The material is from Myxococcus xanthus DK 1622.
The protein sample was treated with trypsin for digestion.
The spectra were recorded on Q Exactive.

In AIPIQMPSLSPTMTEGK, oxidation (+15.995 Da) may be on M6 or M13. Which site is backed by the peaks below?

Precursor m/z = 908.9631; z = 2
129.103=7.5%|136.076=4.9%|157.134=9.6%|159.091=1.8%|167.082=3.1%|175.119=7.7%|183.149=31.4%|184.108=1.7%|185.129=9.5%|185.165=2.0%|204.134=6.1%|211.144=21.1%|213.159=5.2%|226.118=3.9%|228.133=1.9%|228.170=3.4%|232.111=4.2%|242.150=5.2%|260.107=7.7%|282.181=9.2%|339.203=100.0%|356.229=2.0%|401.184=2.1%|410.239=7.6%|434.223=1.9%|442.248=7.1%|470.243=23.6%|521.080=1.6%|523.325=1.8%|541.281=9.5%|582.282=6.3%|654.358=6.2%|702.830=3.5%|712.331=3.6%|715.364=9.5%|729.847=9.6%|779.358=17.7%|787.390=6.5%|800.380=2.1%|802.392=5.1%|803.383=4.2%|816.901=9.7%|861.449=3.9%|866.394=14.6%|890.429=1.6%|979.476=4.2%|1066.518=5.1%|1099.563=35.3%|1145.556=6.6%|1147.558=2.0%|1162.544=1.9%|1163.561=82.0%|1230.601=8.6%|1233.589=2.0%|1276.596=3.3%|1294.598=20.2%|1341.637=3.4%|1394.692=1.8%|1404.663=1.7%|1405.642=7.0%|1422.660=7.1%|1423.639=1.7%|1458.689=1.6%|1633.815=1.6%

Site = M13; peptide = AIPIQMPSLSPTM(+15.99)TEGK. A fit to y7 at 779.358, y8 at 866.394 and y11 at 1163.561 is obtained with M13 and not with M6.

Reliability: 99%
Peaks accounted for:
  339.203 int. PIQ
  1163.561 y11
  1099.563 y11-CH4SO
  470.243 int. PIQM
  1294.598 y12
  779.358 y7
  866.394 y8
  816.901 y15 2+
  157.134 a2
  185.129 b2
  715.364 y7-CH4SO
  282.181 b3
  1230.601 y12-CH4SO
  129.103 y1-H2O
  1422.660 y13
  1405.642 y13-NH3
  1145.556 y11-H2O
  582.282 y11 2+
  654.358 b6
  204.134 y2
  802.392 y8-CH4SO
  1066.518 y10
  979.476 y9
  702.830 y13-H2O 2+
  1276.596 y12-H2O
  434.223 y4
  523.325 b5
  1404.663 y13-H2O